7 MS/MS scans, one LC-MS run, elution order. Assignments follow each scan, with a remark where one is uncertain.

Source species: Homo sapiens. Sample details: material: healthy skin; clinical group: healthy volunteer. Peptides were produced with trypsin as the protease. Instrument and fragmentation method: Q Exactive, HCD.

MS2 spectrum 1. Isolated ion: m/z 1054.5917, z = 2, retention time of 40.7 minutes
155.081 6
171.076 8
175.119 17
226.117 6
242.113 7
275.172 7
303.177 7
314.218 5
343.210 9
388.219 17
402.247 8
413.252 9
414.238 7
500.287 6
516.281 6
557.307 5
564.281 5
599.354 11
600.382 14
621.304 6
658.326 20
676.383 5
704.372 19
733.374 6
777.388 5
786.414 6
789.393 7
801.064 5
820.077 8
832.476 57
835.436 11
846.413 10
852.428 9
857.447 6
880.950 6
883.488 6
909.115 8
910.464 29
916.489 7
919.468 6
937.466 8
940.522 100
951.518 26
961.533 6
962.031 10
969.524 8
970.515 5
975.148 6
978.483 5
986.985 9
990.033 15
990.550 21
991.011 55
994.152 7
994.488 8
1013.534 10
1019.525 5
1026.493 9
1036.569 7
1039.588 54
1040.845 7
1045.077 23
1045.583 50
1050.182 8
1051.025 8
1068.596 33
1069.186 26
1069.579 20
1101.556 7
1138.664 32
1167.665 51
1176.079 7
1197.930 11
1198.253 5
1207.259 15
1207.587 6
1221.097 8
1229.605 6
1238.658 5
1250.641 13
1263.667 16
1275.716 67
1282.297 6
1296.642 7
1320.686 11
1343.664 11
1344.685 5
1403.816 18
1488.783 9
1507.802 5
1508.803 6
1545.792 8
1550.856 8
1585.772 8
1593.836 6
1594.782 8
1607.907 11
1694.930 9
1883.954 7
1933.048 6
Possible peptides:
- KGGVASGFKHVVPNEVVVQR isolated at M+1 (near certain, 99%)
PTMs: none
Monoisotopic mass: 2106.1698 Da
Residues the ladder does not order: G3-V4, P13-E15
Fragment assignments: 175.119 = y1 | 226.117 = b3-NH3 | 303.177 = y2 | 402.247 = y3 | 413.252 = b5 | 500.287 = b6 | 557.307 = b7 | 600.382 = y5 | 676.383 = a8 | 704.372 = b8 | 832.476 = b9 | 883.488 = y16(2+) | 940.522 = y8 | 951.518 = b10-H2O | 961.533 = y18(2+) | 962.031 = y18(2+) 13C | 969.524 = b10 | 990.033 = y19(2+) | 1039.588 = y9 | 1045.077 = parent-H2O(2+) | 1045.583 = parent-NH3(2+) | 1068.596 = b11 | 1138.664 = y10 | 1167.665 = b12 | 1275.716 = y11 | 1403.816 = y12 | 1507.802 = b15 | 1508.803 = b15 13C | 1607.907 = y14 | 1694.930 = y15 | 1933.048 = b19

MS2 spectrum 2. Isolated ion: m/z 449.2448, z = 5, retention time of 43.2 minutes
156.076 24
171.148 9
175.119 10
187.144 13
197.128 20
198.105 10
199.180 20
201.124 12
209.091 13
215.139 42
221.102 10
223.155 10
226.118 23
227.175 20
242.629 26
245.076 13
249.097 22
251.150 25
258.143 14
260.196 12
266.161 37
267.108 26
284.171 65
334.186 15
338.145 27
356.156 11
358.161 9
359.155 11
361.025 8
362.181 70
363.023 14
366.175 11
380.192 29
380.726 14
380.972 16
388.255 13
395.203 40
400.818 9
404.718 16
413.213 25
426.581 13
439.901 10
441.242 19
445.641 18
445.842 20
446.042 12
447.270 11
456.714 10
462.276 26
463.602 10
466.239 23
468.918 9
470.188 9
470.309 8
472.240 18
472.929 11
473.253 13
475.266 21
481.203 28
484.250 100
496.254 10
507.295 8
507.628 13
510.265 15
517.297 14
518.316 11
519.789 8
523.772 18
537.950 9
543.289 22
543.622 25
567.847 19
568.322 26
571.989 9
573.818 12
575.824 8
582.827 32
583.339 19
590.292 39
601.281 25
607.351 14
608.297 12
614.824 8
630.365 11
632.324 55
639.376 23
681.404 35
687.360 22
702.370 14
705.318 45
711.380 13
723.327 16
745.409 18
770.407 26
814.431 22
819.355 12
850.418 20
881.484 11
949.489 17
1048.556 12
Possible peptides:
- ELHLDN(+0.98)NKLTRVPGGLAEHK (very likely, 95%)
PTMs: deamidation on N6
Monoisotopic mass: 2241.1866 Da
Organism: Homo sapiens
Residues the ladder does not order: E1-L2, L4-D5, N7-K8, T10-V12, G14-L16
Fragment assignments: 198.105 = y3-H2O(2+) | 215.139 = a2 | 242.629 = y4(2+) | 266.161 = y2-H2O | 284.171 = y2 | 338.145 = internal-AEH | 362.181 = b3-H2O | 366.175 = internal-HLD | 380.192 = b3 | 395.203 = y3-H2O | 400.818 = y18(5+) | 404.718 = y8(2+) | 413.213 = y3 | 426.581 = y12(3+) | 445.641 = parent-H2O(5+) | 445.842 = parent-NH3(5+) | 446.042 = parent-NH3(5+) 13C | 466.239 = y4-H2O | 470.309 = internal-LTRV | 475.266 = b4-H2O | 481.203 = internal-HLDN(+0.98) | 484.250 = y4 | 507.295 = y14(3+) | 507.628 = y14(3+) 13C | 573.818 = y11-H2O(2+) | 582.827 = y11(2+) | 608.297 = b5 | 630.365 = y12-H2O(2+) | 705.318 = b6-H2O | 711.380 = y7 | 723.327 = b6 | 814.431 = b15-H2O(2+) | 819.355 = b7-H2O | 1048.556 = b19(2+)

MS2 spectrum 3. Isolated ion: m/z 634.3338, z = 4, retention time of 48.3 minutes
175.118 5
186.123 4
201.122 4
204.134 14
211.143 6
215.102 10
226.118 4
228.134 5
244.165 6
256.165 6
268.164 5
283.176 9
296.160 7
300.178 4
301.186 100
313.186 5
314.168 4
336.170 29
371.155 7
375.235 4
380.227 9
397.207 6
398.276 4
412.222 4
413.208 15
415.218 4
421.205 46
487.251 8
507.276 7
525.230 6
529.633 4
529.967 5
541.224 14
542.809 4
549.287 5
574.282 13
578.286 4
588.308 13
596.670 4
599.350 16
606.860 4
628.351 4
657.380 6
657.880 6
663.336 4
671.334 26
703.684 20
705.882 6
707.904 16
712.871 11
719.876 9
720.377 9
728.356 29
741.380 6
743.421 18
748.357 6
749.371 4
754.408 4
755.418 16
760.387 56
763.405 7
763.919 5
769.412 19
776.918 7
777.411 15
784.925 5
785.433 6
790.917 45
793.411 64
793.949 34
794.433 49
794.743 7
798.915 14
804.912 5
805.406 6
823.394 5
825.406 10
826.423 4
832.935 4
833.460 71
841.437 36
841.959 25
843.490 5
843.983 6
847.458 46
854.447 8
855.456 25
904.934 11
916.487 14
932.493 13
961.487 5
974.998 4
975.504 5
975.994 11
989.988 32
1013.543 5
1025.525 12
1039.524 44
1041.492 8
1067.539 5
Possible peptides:
- GVVGLPGQRGERGFP(+15.99)GLP(+15.99)GPSGEPGK (likely, 65%)
- GVVGLP(+15.99)GQRGERGFPGLP(+15.99)GPSGEPGK (long shot, 5%)
- something unlisted (long shot, 30%)
The doubt is over which residue is modified.
Fragment assignments (best match): 186.123 = y2-H2O | 204.134 = y2 | 211.143 = internal-LP | 256.165 = b3 | 268.164 = internal-GLP | 283.176 = y3-H2O | 301.186 = y3 | 313.186 = b4 | 336.170 = y7(2+) | 371.155 = internal-PSGE | 397.207 = internal-P(+15.99)GLP(+15.99) | 412.222 = y4-H2O | 421.205 = y9(2+) | 487.251 = y5 | 525.230 = internal-PSGEPG | 541.224 = internal-P(+15.99)GPSGE | 574.282 = y6 | 671.334 = y7 | 703.684 = y21(3+) | 705.882 = b14(2+) | 728.356 = y8 | 741.380 = y22(3+) | 760.387 = y23(3+) | 790.917 = b16(2+) | 793.411 = y24(3+) | 823.394 = y9-H2O | 847.458 = b17(2+) | 932.493 = b19(2+)

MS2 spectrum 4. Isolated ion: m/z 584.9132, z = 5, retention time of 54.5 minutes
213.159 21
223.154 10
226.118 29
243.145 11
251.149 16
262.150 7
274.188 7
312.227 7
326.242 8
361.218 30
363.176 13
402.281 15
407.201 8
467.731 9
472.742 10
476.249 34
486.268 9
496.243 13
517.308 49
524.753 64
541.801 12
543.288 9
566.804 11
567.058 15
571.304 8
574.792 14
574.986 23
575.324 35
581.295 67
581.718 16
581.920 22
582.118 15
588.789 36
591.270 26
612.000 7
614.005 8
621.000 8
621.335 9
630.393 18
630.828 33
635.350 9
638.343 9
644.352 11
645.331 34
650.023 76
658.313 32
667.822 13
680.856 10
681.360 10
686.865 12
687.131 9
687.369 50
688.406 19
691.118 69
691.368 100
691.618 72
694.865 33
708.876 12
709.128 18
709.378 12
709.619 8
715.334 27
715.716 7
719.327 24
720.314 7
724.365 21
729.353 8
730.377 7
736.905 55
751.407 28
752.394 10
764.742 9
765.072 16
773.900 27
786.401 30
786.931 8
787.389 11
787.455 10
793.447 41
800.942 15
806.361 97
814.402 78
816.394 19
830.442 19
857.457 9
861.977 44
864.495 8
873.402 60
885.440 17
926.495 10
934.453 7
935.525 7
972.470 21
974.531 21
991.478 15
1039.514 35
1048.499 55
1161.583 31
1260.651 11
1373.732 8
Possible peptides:
- SAGSRIEDGVPQHLVLVLGGKSQDDVSR isolated at M+1 (near certain, 99%)
PTMs: none
Monoisotopic mass: 2918.5210 Da
Organism: Homo sapiens
Residues the ladder does not order: S1-G9, P11-Q12, S27-R28
Fragment assignments: 213.159 = internal-LV | 223.154 = internal-HL-CO | 226.118 = internal-PQ | 243.145 = internal-GGK | 251.149 = internal-HL | 262.150 = y2 | 312.227 = internal-VLV | 326.242 = internal-LVL | 361.218 = y3 | 363.176 = internal-PQH | 467.731 = y8(2+) | 476.249 = y4 | 486.268 = internal-SRIE | 496.243 = y9(2+) | 524.753 = y10(2+) | 574.986 = y16(3+) | 575.324 = internal-PQHLV | 581.295 = y11(2+) | 591.270 = y5 | 630.828 = y12(2+) | 650.023 = y18(3+) | 667.822 = b13(2+) | 687.369 = y13(2+) | 719.327 = y6 | 724.365 = b14(2+) | 736.905 = y14(2+) | 773.900 = b15(2+) | 793.447 = y15(2+) | 806.361 = y7 | 830.442 = b16(2+) | 861.977 = y16(2+) | 873.402 = b9 | 934.453 = y8 | 972.470 = b10 | 974.531 = y18(2+) | 991.478 = y9 | 1048.499 = y10 | 1161.583 = y11 | 1260.651 = y12 | 1373.732 = y13

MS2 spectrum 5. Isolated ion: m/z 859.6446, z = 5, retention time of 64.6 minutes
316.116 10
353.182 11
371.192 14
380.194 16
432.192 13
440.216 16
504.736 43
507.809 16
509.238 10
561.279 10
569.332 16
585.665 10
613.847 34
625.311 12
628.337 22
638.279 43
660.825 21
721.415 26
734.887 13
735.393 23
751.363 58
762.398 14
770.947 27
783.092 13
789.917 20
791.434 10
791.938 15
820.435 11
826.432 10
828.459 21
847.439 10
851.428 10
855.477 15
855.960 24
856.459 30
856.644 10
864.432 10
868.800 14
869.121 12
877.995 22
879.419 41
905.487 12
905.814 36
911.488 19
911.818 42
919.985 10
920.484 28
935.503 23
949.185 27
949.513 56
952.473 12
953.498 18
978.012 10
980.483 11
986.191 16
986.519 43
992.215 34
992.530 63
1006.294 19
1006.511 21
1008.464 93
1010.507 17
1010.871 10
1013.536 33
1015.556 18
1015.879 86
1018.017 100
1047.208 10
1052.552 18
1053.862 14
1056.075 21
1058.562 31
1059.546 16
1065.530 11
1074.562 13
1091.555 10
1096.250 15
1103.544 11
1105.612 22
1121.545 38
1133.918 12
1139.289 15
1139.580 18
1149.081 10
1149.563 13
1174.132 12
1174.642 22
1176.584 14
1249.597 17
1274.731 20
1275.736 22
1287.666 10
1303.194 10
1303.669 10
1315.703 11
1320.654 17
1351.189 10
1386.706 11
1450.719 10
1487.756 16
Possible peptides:
- LHEEEIQELQAQIQEQ(+0.98)HVQIDVDVSKPDLTAALRDVR (toss-up, 50%)
- LHEEEIQELQAQIQ(+0.98)EQHVQIDVDVSKPDLTAALRDVR (long shot, 20%)
- LHEEEIQELQAQ(+0.98)IQEQHVQIDVDVSKPDLTAALRDVR (long shot, 10%)
- LHEEEIQELQAQIQEQHVQIDVDVSKPDLTAALRDVR isolated at M+1 (long shot, 10%)
Organism: Homo sapiens
Fragment assignments (best match): 353.182 = internal-EIQ-H2O | 371.192 = internal-EIQ | 380.194 = b3 | 440.216 = b7(2+) | 504.736 = b8(2+) | 507.809 = y9(2+) | 509.238 = b4 | 561.279 = b9(2+) | 585.665 = y16(3+) | 613.847 = y11(2+) | 625.311 = b10(2+) | 638.279 = b5 | 660.825 = b11(2+) | 721.415 = y13(2+) | 751.363 = b6 | 770.947 = y14(2+) | 783.092 = y21(3+) | 828.459 = y15(2+) | 851.428 = a7 | 869.121 = y23(3+) | 877.995 = y16(2+) | 879.419 = b7 | 911.818 = y24(3+) | 935.503 = y17(2+) | 949.513 = y25(3+) | 1008.464 = b8 | 1015.879 = y27(3+) | 1056.075 = y19(2+) | 1058.562 = y28(3+) | 1096.250 = y29(3+) | 1103.544 = b9-H2O | 1105.612 = y20(2+) | 1121.545 = b9 | 1174.132 = y21(2+) | 1174.642 = y21(2+) 13C | 1249.597 = b10 | 1303.194 = y23(2+) | 1320.654 = b11 | 1487.756 = y26(2+)

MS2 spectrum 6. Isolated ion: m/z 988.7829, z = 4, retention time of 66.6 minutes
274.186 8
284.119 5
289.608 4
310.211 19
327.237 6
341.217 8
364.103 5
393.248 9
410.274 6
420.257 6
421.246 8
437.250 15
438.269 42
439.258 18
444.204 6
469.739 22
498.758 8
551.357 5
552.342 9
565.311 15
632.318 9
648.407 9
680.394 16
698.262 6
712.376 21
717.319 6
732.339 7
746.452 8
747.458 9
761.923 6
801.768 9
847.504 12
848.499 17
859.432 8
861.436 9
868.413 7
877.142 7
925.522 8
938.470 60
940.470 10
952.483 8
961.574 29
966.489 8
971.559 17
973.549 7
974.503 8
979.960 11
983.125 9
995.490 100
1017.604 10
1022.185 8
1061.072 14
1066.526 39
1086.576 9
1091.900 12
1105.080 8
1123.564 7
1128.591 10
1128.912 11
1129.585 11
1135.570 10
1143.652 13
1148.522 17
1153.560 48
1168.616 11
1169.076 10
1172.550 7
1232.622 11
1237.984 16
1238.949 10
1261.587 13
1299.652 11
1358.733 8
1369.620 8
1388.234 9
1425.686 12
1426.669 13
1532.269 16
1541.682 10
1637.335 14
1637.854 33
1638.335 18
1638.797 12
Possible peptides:
- LQPVLQPLPSPGVGGKRDVVFLIDGSQ(+0.98)SAGPEFQYVR (toss-up, 55%)
- LQPVLQPLPSPGVGGKR(+0.98)DVVFLIDGSQSAGPEFQYVR (long shot, 25%)
- something unlisted (long shot, 20%)
The doubt is over which residue is modified.
Fragment assignments (best match): 274.186 = y2 | 310.211 = internal-PVL | 341.217 = internal-VLQ | 410.274 = a4 | 420.257 = b4-H2O | 421.246 = b4-NH3 | 437.250 = y3 | 438.269 = b4 | 469.739 = y7(2+) | 551.357 = b5 | 565.311 = y4 | 648.407 = internal-PVLQPL | 712.376 = y5 | 938.470 = y7 | 995.490 = y8 | 1066.526 = y9 | 1091.900 = y31(3+) | 1153.560 = y10 | 1369.620 = y12 | 1426.669 = y13 | 1532.269 = y29(2+) | 1541.682 = y14 | 1637.335 = y31(2+)

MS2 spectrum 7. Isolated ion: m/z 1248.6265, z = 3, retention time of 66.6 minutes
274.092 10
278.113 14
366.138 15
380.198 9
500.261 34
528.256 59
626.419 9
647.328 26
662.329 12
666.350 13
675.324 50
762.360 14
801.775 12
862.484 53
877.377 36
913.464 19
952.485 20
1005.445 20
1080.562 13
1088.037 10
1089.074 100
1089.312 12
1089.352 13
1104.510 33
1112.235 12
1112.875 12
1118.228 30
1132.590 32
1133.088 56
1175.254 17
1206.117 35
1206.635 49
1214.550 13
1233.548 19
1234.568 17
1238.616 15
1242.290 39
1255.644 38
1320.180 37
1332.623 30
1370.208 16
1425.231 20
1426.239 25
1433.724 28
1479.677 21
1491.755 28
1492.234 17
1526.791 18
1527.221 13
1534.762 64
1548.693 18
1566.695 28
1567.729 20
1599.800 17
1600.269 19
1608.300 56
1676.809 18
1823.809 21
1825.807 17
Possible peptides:
- YGGLHFSDQVEVFSPPGSDRASFIKNLQGISSFR isolated at M+1 (very likely, 90%)
PTMs: none
Monoisotopic mass: 3741.8540 Da
Organism: Homo sapiens
Residues the ladder does not order: Y1-G3, P15-D19, R20-Q28, G29-R34
Fragment assignments: 278.113 = b3 | 500.261 = a5 | 528.256 = b5 | 647.328 = a6 | 666.350 = y6 | 675.324 = b6 | 762.360 = b7 | 862.484 = y15(2+) | 877.377 = b8 | 1005.445 = b9 | 1080.562 = y20-NH3(2+) | 1089.074 = y20(2+) | 1104.510 = b10 | 1132.590 = y21(2+) | 1133.088 = y21(2+) 13C | 1206.117 = y22(2+) | 1233.548 = b11 | 1242.290 = parent-H2O(3+) | 1255.644 = y23(2+) | 1320.180 = y24(2+) | 1332.623 = b12 | 1425.231 = y26-NH3(2+) | 1433.724 = y26(2+) | 1479.677 = b13 | 1534.762 = y28(2+) | 1548.693 = b14-H2O | 1566.695 = b14 | 1599.800 = y29-NH3(2+) | 1608.300 = y29(2+) | 1676.809 = y30(2+)